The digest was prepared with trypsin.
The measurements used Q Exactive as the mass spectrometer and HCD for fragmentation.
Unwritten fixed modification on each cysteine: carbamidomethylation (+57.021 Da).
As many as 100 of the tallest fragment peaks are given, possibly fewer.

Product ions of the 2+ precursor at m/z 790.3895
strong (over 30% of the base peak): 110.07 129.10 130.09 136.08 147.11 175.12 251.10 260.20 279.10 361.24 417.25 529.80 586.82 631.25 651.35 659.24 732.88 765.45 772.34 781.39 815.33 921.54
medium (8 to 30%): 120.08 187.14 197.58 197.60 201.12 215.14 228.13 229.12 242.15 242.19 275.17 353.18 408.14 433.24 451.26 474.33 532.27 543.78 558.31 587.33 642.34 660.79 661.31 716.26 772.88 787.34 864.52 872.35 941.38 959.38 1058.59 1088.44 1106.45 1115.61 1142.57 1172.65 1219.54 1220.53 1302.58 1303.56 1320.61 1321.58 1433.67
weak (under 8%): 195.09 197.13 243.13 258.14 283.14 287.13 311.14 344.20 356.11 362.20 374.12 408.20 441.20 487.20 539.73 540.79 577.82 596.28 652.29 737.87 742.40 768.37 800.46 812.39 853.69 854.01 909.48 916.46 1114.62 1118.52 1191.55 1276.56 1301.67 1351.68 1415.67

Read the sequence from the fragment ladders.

The 2+ precursor at m/z 790.3895 corresponds to a neutral mass of 1578.764 Da.

y ladder, read from the C-terminal end, beginning with water plus a proton (19.018):
y1 147.11: +128.09 = K
y2 260.20: +113.09 = L/I
y3 361.24: +101.04 = T
y4 474.33: +113.09 = L/I
y 765.45: +291.12 = possibly Q + Y
y 864.52: +99.07 = V
y 921.54: +57.02 = G
y 1058.59: +137.05 = H
y 1115.61: +57.02 = G
y 1172.65: +57.04 = G
From the final y ion to the full peptide (MH+): 407.12 = an unread stretch

b ladder, read from the N-terminal end, beginning with a proton (1.007):
b2 279.10: +278.09 = possibly D + Y, or F + M, or M + M(+15.99)
b3 408.14: +129.04 = E
b 659.24: +251.10 = possibly H + N
b 716.26: +57.02 = G
b 815.33: +99.07 = V
b 872.35: +57.02 = G
b 959.38: +87.03 = S
b 1106.45: +147.07 = F
b 1219.54: +113.09 = L/I
b 1433.67: +214.13 = possibly L/I + T
Remaining mass between the last b ion and MH+ - H2O: 128.09 = K

What the steps support is <gap 278.09>EGGHGVGSFLTLK; they leave the rest open. Mass does not tell L from I, so L stands for either.

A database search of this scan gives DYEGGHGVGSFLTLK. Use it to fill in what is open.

278.09 Da is DY, whose residues add up to 278.090.
Whole peptide: calculated 1578.768 Da, measured 1578.764.

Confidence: 99%
Peaks accounted for: [(110.07, "Imm-H"), (120.08, "Imm-F"), (129.10, "y1-H2O"), (130.09, "y1-NH3"), (136.08, "Imm-Y"), (147.11, "y1"), (187.14, "int. LT-CO"), (195.09, "int. GH"), (197.13, "int. LT-H2O"), (215.14, "int. LT"), (242.19, "y2-H2O"), (251.10, "a2"), (260.20, "y2"), (279.10, "b2"), (361.24, "y3"), (408.14, "b3"), (474.33, "y4"), (529.80, "y10²⁺"), (558.31, "y11²⁺"), (577.82, "y12-H2O²⁺"), (586.82, "y12²⁺"), (631.25, "a6"), (642.34, "y13-H2O²⁺"), (651.35, "y13²⁺"), (659.24, "b6"), (660.79, "b13²⁺"), (716.26, "b7"), (732.88, "y14²⁺"), (765.45, "y7"), (781.39, "precursor-H2O²⁺"), (787.34, "a8"), (815.33, "b8"), (864.52, "y8"), (872.35, "b9"), (921.54, "y9"), (941.38, "b10-H2O"), (959.38, "b10"), (1058.59, "y10"), (1088.44, "b11-H2O"), (1106.45, "b11"), (1115.61, "y11"), (1172.65, "y12"), (1191.55, "a12"), (1219.54, "b12"), (1301.67, "y13"), (1302.58, "b13-H2O"), (1415.67, "b14-H2O"), (1433.67, "b14")]